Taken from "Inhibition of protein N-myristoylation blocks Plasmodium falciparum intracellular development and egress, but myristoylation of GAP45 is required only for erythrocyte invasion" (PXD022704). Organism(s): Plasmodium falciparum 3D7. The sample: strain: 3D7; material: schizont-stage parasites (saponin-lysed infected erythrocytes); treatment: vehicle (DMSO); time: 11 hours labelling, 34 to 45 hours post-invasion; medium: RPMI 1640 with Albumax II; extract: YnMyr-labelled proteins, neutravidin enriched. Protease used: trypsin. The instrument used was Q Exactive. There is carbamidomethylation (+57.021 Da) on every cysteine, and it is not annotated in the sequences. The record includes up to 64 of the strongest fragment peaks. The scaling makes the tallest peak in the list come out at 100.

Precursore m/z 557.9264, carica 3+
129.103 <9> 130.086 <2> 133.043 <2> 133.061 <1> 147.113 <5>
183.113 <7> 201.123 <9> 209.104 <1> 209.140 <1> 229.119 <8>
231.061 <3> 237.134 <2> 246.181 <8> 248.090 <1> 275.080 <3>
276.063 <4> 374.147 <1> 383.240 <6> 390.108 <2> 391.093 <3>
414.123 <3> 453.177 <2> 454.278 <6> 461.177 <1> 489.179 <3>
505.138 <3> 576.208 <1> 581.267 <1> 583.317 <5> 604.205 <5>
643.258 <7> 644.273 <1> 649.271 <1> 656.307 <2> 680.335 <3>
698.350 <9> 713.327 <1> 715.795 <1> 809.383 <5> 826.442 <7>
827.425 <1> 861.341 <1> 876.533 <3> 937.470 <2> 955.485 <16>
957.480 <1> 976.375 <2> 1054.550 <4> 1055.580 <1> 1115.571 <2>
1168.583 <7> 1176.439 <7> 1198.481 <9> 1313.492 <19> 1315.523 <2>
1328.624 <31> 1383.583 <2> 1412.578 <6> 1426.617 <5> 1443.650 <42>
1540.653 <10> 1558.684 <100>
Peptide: IN[Deamidated]DCNVEKDEAHVK, probable
PTMs: deamidation on N2 | Precursor error: +0.2 ppm | Bond coverage: 13 of 13 | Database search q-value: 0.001 | Organism: Plasmodium falciparum | Neutral mass: 1670.757 Da
Fragment matches:
  1558.68 y13+
  1443.65 y12+
  1328.62 y11+
  955.49 y8+
  1540.65 y13-H2O+
  201.12 a2+
  698.35 y6+
  129.10 y1-H2O+
  229.12 b2+
  246.18 y2+
  1168.58 y10+
  826.44 y7+
  383.24 y3+
  454.28 y4+
  583.32 y5+
  147.11 y1+
  1054.55 y9+
  276.06 int. DC
  275.08 int. CN
  489.18 int. DCNV
  505.14 int. N[Deamidated]DCN
  680.34 y6-H2O+
  231.06 int. N[Deamidated]D
  391.09 int. N[Deamidated]DC
  130.09 y1-NH3+
  237.13 int. HV
  133.04 Imm-C(cam)
  656.31 y11-NH3++
  390.11 int. DCN
  937.47 y8-H2O+
  374.15 int. CNV
  209.14 int. HV-CO
  209.10 int. AH
  713.33 y12-H2O++